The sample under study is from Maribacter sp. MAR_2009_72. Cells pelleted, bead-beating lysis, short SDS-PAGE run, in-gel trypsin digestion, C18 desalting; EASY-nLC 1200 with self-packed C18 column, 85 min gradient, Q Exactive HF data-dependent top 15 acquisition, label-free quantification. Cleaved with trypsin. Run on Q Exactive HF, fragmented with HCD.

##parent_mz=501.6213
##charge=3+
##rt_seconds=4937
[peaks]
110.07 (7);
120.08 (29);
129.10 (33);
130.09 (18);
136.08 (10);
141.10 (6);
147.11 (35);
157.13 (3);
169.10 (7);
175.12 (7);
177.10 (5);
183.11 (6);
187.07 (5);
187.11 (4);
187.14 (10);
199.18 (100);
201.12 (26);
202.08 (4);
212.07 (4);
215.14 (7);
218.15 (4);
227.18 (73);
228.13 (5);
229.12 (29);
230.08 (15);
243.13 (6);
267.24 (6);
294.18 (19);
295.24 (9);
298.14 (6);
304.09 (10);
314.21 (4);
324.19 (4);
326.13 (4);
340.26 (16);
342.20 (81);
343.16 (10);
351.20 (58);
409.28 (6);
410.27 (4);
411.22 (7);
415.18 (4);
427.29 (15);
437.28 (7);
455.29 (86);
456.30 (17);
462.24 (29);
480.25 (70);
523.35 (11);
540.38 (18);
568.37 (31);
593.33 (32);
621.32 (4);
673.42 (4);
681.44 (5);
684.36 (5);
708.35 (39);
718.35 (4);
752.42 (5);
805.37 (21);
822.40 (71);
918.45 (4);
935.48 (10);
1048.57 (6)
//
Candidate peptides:
1) LILDLLNDIEGFK	99%
Elemental formula: C70H115N15O21 | Bond coverage: 11 of 12 | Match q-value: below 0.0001 | Residues whose order the peaks leave open: none
Peak assignments:
imm. F 120.08
y1-H2O 129.10
y1-NH3 130.09
y1 147.11
int(EG) 187.07
a2 199.18
int(LD-CO) 201.12
int(ND-CO) 202.08
int(IE-CO) 215.14
b2 227.18
int(LN) 228.13
int(LD) 229.12
int(ND) 230.08
int(IE) 243.13
y2 294.18
b3 340.26
int(ILD) 342.20
int(LND) 343.16
y3 351.20
int(DIEG) 415.18
a4 427.29
b4-H2O 437.28
b4 455.29
y4-H2O 462.24
y4 480.25
a5 540.38
b5 568.37
y5 593.33
y6 708.35
y7-NH3 805.37
y7 822.40
y8-NH3 918.45
y8 935.48
y9 1048.57